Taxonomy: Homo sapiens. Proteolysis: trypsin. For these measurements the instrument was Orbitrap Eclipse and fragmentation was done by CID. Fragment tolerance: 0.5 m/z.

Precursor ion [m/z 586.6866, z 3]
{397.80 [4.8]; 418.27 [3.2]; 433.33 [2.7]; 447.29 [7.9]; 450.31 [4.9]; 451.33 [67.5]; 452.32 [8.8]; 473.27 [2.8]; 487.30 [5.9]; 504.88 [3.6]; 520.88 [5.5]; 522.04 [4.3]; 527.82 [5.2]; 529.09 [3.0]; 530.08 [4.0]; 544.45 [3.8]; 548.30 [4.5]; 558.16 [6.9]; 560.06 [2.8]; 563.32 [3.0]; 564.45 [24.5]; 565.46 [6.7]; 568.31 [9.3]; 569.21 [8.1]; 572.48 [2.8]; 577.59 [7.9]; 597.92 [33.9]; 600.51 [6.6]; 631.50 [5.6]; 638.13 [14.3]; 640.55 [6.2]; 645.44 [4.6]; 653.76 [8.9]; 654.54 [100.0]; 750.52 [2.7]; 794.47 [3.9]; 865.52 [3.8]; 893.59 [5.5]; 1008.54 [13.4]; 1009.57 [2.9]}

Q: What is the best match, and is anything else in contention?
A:
1. [TMTpro]-VLNYVDWIK[TMTpro]	near certain

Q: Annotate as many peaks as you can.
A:
b4++ 397.80
b5++ 447.29
y1 451.33
y1 isotope 452.32
b6++ 504.88
y2 564.45
y2 isotope 565.46
b7++ 597.92
b3 631.50
b8-H2O++ 645.44
b8++ 654.54
y3 750.52
b4 794.47
y4 865.52
b5 893.59
b6 1008.54
b6 isotope 1009.57

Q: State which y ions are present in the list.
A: y1, y2, y3 and y4.